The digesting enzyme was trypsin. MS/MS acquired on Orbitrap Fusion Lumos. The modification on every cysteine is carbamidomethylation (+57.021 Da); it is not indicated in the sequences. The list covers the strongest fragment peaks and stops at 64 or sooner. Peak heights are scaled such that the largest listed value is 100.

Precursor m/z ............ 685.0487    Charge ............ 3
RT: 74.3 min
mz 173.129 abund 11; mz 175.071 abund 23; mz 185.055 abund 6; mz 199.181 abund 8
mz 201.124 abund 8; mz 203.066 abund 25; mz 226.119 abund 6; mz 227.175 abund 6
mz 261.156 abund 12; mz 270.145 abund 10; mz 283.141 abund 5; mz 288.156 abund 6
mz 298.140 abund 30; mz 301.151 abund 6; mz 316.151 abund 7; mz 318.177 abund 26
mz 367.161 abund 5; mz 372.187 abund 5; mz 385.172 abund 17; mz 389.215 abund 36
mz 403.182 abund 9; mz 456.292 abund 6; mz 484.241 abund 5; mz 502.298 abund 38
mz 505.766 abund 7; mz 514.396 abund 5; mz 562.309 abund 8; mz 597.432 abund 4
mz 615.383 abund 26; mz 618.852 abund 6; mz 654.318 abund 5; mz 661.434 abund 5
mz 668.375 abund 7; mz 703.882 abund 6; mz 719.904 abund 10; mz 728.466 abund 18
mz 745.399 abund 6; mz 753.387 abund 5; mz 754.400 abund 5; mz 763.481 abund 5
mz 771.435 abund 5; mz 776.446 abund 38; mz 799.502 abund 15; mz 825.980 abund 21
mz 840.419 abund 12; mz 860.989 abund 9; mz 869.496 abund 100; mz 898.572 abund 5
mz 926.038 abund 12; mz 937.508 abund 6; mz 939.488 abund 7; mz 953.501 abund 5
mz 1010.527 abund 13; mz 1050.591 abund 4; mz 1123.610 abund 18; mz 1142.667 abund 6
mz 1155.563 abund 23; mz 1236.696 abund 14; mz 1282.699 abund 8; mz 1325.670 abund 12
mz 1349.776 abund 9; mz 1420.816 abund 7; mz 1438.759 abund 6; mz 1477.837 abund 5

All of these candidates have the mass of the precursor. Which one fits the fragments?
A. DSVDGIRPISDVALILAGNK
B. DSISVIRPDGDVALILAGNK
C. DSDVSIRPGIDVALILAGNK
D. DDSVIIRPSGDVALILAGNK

DSISVIRPDGDVALILAGNK, choice B. Matched b and y ions: 16 for A, 21 for B, 13 for C and 11 for D.

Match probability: 0.99
Assignments:
173.129,internal SI-CO
175.071,a2
185.055,b2-H2O
199.181,internal LI-CO
201.124,internal SI
203.066,b2
227.175,internal LI
261.156,y2
288.156,a3
298.140,b3-H2O
301.151,y3-NH3
316.151,b3
318.177,y3
372.187,y4-NH3
385.172,b4-H2O
389.215,y4
403.182,b4
456.292,internal SVIR
484.241,b5-H2O
502.298,y5
615.383,y6
719.904,y14++
728.466,y7
771.435,b7
776.446,y15++
799.502,y8
825.980,y16++
860.989,y17-NH3++
869.496,y17++
898.572,y9
926.038,y18++
1155.563,b11
1282.699,y13
1325.670,b13
1438.759,b14